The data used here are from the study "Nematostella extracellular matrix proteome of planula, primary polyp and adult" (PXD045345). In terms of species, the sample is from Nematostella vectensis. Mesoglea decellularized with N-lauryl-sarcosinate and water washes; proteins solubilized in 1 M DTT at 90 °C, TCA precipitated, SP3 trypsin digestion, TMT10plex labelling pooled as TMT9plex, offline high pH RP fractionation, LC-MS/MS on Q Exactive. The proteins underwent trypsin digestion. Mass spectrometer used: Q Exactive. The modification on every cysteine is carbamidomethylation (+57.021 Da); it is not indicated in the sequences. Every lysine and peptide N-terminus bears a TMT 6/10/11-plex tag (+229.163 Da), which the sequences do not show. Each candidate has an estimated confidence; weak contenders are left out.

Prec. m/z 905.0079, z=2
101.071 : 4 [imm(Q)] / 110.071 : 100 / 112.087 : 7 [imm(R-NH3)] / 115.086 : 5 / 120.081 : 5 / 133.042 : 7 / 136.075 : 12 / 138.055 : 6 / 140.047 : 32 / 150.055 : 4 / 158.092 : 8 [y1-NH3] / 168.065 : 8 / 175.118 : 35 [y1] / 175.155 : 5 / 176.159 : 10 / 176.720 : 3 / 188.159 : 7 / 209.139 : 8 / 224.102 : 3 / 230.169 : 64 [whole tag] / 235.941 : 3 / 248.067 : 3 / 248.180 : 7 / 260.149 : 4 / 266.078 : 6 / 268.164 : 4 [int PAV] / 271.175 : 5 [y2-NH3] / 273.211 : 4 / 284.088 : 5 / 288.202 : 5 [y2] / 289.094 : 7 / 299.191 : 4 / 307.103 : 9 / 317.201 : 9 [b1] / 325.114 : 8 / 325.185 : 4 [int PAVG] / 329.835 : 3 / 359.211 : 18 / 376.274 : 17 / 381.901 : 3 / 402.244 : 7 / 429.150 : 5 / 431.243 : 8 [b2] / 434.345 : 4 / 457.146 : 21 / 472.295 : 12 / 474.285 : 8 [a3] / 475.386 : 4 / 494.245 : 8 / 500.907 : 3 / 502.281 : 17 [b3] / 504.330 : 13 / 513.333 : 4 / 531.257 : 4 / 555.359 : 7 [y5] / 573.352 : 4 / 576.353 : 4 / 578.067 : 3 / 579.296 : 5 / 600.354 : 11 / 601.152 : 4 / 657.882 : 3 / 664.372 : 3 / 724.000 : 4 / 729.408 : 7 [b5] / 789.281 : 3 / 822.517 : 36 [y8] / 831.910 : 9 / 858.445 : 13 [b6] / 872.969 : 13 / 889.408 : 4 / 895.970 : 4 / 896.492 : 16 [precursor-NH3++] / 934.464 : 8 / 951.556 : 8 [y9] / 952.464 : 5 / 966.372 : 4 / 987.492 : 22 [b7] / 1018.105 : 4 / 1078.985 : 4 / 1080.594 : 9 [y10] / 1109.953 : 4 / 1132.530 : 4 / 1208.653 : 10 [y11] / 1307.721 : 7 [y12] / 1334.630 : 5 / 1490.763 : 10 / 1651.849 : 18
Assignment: SNAVQEEPAVGPILR
Certainty: 99%
Runners-up: -
Modified residues: only the fixed ones
Calculated mass: 1807.9995 Da
Bonds covered: 10 of 14
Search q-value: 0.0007
Source protein: Uncharacterized protein (NEMVEDRAFT_v1g197457, A7RI46)
Residues: 532-546
Species: Nematostella vectensis
Order not fixed by the main ion series: P8-V10, G11-I13